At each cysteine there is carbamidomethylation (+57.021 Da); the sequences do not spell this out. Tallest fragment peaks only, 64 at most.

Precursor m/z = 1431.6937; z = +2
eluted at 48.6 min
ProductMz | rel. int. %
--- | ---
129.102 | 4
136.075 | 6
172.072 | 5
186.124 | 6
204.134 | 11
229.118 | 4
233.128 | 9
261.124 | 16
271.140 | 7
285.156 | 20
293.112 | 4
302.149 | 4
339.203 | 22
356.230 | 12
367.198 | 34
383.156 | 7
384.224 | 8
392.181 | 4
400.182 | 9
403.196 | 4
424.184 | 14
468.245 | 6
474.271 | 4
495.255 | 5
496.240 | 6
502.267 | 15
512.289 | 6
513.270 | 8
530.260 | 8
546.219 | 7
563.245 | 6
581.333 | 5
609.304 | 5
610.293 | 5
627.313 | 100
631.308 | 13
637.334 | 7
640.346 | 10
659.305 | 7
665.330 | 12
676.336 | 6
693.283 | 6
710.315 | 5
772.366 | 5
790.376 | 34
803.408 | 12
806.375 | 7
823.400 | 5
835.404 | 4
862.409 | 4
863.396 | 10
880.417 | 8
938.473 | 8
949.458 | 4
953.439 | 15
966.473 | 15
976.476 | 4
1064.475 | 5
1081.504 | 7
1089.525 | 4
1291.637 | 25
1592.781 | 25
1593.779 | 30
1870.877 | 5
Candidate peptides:
- IGNVEYFGLGGYPGFPLQYYPYYGK (firm, 99%)
Formula: C142H188N28O36; Theoretical neutral mass: 2861.3741 Da; Mass error: -0.4 ppm; Matched intensity: 81%; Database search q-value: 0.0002; Precursor neutral mass: 2861.373 Da; Stretches of unproven order: I1-N3, L9-Y12, P13-F15, P16-L17, G24-K25
Identified fragments: 627.313 -> y5, 367.198 -> y3, 790.376 -> y6, 1593.779 -> y13 13C, 1592.781 -> y13, 1291.637 -> y10, 339.203 -> int(PLQ), 285.156 -> b3, 261.124 -> int(YP), 953.439 -> y7, 502.267 -> int(PLQY), 424.184 -> int(YYP), 356.230 -> a4, 665.330 -> int(PLQYY), 204.134 -> y2, 640.346 -> int(PGFPLQ), 863.396 -> b8-NH3, 233.128 -> int(YP-CO), 400.182 -> int(GNVE), 880.417 -> b8, 530.260 -> y4, 513.270 -> b5, 384.224 -> b4, 659.305 -> b6-NH3, 271.140 -> int(GNV), 1081.504 -> y8, 806.375 -> b7-NH3, 676.336 -> b6, 136.075 -> immonium Y, 186.124 -> y2-H2O, 496.240 -> b5-NH3, 512.289 -> int(PGFPL), 610.293 -> y5-NH3, 1064.475 -> y8-NH3, 172.072 -> int(GN), 823.400 -> b7, 495.255 -> b5-H2O, 392.181 -> int(VEY), 862.409 -> b8-H2O, 229.118 -> int(VE), 976.476 -> b9-NH3, 302.149 -> int(PGF), 129.102 -> y1-H2O, 293.112 -> int(EY)

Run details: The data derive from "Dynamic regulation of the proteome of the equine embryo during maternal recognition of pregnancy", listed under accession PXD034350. The analysed material came from Equus caballus. Experimental condition: material: embryo (conceptus). Digestion of the proteins employed trypsin. Acquired on Q Exactive HF with HCD.